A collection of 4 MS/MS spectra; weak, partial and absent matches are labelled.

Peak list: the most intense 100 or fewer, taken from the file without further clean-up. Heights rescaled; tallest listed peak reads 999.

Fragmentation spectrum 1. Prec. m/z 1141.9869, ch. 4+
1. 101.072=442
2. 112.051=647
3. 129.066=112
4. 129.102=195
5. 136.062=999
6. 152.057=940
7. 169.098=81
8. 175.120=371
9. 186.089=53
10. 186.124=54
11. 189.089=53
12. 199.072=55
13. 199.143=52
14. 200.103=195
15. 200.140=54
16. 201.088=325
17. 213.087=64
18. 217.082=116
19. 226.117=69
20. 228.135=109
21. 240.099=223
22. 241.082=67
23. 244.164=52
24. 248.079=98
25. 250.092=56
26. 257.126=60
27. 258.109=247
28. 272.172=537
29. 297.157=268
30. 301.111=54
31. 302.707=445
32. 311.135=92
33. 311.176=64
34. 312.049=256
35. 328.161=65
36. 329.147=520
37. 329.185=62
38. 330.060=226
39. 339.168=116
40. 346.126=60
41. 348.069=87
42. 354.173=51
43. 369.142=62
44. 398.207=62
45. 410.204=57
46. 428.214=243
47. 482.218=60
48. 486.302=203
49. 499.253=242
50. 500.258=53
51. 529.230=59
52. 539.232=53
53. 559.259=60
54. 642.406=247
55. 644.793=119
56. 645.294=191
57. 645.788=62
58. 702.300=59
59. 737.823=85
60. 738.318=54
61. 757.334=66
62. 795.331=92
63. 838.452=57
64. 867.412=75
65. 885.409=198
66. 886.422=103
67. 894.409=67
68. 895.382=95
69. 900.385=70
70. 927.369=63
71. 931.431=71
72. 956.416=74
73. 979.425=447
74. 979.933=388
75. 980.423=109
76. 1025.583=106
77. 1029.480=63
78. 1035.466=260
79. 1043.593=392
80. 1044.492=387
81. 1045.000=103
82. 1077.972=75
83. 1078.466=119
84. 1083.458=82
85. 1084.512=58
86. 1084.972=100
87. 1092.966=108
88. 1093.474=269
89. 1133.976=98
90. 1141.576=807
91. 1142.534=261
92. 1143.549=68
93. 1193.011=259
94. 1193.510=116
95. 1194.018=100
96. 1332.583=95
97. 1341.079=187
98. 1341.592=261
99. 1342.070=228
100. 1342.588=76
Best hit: no confident match

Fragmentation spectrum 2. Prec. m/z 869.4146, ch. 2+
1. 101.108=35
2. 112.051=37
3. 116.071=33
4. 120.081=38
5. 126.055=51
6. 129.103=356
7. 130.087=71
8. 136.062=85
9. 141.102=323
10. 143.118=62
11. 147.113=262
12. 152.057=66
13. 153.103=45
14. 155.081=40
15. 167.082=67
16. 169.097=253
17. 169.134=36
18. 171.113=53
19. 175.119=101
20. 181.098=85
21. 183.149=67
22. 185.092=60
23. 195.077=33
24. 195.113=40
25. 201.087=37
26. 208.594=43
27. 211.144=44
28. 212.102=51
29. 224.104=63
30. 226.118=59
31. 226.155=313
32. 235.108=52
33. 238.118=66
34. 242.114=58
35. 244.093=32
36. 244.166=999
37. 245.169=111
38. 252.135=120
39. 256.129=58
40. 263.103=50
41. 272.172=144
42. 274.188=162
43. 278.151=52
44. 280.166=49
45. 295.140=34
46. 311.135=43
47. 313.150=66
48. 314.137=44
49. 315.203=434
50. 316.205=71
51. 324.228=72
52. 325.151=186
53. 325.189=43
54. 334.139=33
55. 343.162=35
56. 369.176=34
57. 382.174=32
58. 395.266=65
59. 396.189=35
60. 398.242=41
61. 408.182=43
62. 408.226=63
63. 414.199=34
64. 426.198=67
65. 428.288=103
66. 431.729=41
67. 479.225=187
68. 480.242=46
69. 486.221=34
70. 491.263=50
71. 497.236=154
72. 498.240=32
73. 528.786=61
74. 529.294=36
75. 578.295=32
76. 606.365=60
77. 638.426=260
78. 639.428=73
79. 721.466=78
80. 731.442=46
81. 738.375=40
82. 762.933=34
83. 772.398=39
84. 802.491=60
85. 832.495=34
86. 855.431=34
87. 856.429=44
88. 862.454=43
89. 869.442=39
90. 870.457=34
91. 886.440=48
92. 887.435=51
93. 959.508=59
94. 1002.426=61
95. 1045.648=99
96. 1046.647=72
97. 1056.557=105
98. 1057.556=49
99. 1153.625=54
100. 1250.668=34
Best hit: APSGTT[+79.9663]PVQT[+79.9663]PLLAPK (prob. 95%)
Error: -0.3 ppm
Annotated peaks:
mz,ion
101.108,imm K
129.103,y1-H2O
130.087,y1-NH3
141.102,a2
147.113,y1
167.082,internal PS-H2O
169.097,b2
183.149,internal PL-CO
185.092,internal PS
211.144,internal PL
224.104,internal PSG-H2O
226.155,y2-H2O
238.118,b3-H2O
242.114,internal PSG
244.166,y2
245.169,y2 iso1
256.129,b3
295.140,b4-H2O
313.150,b4
315.203,y3
316.205,y3 iso1
324.228,internal PLL
325.189,internal PVQ
343.162,internal PSGT
395.266,internal PLLA
396.189,b5-H2O
414.199,b5
428.288,y4
497.236,b6-H3PO4
498.240,b6-H3PO4 iso1
638.426,y6
639.428,y6 iso1
721.466,y7-H3PO4
1002.426,b10-H3PO4
1045.648,y10-H3PO4
1046.647,y10-H3PO4 iso1

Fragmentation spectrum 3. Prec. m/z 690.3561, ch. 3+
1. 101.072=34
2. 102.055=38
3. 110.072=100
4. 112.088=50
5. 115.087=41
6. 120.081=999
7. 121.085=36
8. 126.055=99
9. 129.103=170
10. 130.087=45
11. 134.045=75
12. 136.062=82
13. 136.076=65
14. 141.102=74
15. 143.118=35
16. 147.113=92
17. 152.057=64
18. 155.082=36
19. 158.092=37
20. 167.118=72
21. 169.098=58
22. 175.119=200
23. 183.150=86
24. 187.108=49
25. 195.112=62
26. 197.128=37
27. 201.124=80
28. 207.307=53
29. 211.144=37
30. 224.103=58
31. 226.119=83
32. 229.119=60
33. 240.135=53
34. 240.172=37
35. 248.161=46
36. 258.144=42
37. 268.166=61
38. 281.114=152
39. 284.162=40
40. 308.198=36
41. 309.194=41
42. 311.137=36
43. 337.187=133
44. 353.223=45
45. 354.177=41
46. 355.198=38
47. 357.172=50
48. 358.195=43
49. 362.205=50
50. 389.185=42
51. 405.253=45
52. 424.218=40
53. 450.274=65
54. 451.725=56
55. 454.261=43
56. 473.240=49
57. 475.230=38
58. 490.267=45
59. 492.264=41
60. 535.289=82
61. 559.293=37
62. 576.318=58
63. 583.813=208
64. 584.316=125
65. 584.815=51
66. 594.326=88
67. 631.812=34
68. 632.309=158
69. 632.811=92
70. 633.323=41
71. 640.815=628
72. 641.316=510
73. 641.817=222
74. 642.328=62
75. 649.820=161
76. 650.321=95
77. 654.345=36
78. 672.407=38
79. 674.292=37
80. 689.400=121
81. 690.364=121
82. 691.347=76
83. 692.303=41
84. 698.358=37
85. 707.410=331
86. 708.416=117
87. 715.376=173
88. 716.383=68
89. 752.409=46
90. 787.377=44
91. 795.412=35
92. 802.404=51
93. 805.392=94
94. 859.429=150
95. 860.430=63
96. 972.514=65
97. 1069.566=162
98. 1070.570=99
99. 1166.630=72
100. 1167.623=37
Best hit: no peptide assigned

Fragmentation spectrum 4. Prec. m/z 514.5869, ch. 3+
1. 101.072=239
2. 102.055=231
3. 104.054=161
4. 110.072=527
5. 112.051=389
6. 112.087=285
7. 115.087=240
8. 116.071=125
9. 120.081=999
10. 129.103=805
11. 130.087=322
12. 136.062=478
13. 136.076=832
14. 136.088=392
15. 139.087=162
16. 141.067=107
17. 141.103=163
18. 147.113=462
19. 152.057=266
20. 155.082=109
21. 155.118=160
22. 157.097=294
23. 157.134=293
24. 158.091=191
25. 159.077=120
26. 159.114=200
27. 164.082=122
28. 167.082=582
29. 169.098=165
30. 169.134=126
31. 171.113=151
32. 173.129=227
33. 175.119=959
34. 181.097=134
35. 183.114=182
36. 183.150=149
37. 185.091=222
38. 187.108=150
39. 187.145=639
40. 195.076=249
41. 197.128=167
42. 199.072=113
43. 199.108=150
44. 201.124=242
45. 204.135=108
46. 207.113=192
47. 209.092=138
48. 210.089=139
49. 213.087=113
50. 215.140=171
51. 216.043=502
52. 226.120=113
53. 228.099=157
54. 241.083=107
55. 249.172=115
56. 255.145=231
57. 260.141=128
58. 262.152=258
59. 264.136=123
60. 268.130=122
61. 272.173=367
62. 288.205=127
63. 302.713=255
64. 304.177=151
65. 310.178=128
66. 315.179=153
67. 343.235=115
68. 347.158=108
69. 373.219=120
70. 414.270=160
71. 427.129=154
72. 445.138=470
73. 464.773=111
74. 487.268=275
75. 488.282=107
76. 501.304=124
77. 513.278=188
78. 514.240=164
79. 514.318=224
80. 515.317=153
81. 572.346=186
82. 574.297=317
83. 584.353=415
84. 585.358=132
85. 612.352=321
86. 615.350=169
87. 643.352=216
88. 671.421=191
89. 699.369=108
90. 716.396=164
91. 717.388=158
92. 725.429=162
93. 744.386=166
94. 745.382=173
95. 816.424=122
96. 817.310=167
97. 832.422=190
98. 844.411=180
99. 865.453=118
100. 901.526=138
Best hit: ASRPTVLY[+79.9663]SNTPR (prob. 75%); else ASRPTVLYS[+79.9663]NTPR (prob. 15%)
The doubt is over which residue is modified.
Annotated peaks (best match):
mz,ion
112.087,imm R-NH3
136.076,imm Y
141.067,b2-H2O
158.091,b3^2+
159.077,b2
175.119,y1
187.108,y3^2+
216.043,imm Y(ph)
255.145,y2-NH3
272.173,y2
315.179,b3
373.219,y3
487.268,y4
574.297,y5
584.353,a6
585.358,a6 iso1
612.352,b6
725.429,b7
817.310,y6

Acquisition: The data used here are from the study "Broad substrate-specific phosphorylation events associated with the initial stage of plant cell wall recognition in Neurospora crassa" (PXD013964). This one is from Neurospora crassa. The data come from Q Exactive.